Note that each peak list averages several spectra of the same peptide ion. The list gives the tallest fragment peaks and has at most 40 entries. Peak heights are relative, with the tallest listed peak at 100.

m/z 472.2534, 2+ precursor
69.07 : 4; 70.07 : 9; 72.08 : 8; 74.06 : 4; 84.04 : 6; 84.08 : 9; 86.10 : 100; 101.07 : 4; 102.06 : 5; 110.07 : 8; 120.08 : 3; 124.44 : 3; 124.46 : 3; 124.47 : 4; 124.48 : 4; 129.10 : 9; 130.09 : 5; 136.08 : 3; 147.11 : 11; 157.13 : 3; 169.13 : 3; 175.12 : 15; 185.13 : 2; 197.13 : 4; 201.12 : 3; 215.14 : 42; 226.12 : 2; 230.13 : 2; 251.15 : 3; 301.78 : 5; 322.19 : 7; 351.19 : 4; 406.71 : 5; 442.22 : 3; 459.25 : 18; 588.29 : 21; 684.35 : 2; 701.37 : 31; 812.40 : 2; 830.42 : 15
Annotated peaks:
  175.12 y1 +R
  322.19 y2 +F
  459.25 y3 +H
  588.29 y4 +E
  701.37 y5 +I
  351.19 y5++
  830.42 y6 +E
  442.22 y3-NH3
  684.35 y5-NH3
  812.40 y6-H2O
  406.71 y6-H2O++
  215.14 a2
  84.04 immonium E-H2O
  86.10 immonium L/I
  102.06 immonium E
  110.07 immonium H
  120.08 immonium F
Peptide call: IEIEHFR (60%); else IELEHFR (35%)

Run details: The origin of the sample is Escherichia coli. Fragmentation type: HCD.